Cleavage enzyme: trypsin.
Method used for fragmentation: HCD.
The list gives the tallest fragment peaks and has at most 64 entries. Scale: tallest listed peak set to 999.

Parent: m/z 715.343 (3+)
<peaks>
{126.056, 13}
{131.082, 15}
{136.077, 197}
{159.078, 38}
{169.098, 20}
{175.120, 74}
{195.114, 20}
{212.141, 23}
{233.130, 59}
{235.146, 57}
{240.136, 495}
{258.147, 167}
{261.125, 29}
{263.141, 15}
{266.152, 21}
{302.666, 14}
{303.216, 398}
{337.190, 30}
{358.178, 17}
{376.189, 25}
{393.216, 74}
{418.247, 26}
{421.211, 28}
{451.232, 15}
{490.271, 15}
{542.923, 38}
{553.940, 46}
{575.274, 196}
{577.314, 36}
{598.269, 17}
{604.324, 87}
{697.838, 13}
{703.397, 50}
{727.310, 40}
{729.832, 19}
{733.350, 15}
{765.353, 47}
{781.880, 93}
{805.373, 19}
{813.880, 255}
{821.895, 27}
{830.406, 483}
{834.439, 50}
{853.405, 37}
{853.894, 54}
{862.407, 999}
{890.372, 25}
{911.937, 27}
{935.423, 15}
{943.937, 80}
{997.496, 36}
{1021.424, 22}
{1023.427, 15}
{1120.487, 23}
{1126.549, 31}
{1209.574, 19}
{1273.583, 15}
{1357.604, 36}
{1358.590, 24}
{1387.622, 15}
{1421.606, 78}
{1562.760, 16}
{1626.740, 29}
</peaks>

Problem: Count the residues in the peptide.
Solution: Peptide length = 18 residues.

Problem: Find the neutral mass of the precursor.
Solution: 2143.007 Da [(m/z − 1.00728) × 3].

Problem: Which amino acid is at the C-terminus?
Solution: Arginine, symbol R.

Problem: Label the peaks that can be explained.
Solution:
* 175.120 = y1 +R
* 303.216 = y2 +K
* 418.247 = y3 +D
* 604.324 = y4 +W
* 302.666 = y4 2+
* 703.397 = y5 +V
* 834.439 = y6 +M
* 997.496 = y7 +Y
* 1126.549 = y8 +E
* 1273.583 = y9 +M(ox)
* 1387.622 = y10 +N
* 729.832 = y11 2+ +A
* 765.353 = y12 2+ +A
* 1626.740 = y13 +P
* 813.880 = y13 2+
* 862.407 = y14 2+ +P
* 943.937 = y15 2+ +Y
* 159.078 = b2 +AS
* 258.147 = b3 +V
* 421.211 = b4 +Y
* 1209.574 = y9-CH4SO
* 697.838 = y11-CH4SO 2+
* 733.350 = y12-CH4SO 2+
* 1562.760 = y13-CH4SO
* 781.880 = y13-CH4SO 2+
* 805.373 = y13-NH3 2+
* 830.406 = y14-CH4SO 2+
* 853.405 = y14-H2O 2+
* 853.894 = y14-NH3 2+
* 911.937 = y15-CH4SO 2+
* 935.423 = y15-NH3 2+
* 240.136 = b3-H2O
* 131.082 = a2
* 393.216 = a4
* 169.098 = PA internal
* 195.114 = PP internal
* 233.130 = YP-CO internal
* 235.146 = VY-CO internal
* 261.125 = YP internal
* 263.141 = VY internal
* 266.152 = PPA internal
* 337.190 = PPAA internal
* 358.178 = YPP internal
* 451.232 = PPAAN internal
* 598.269 = PPAANM(ox) internal
* 136.077 = immonium Y

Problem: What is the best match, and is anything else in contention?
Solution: ASVYPPAANM(ox)EYMVWDKR
Posterior probability: 99%
Not ruled out: none

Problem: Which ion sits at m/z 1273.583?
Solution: m/z 1273.583 is due to y9, that is, the last 9 residues (MEYMVWDKR), charge 1+.

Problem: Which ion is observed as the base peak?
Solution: For m/z 862.407, the assignment is y14 2+: the last 14 residues (PPAANMEYMVWDKR), charge 2+.

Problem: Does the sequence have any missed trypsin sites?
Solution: Missed sites: 1, after K17.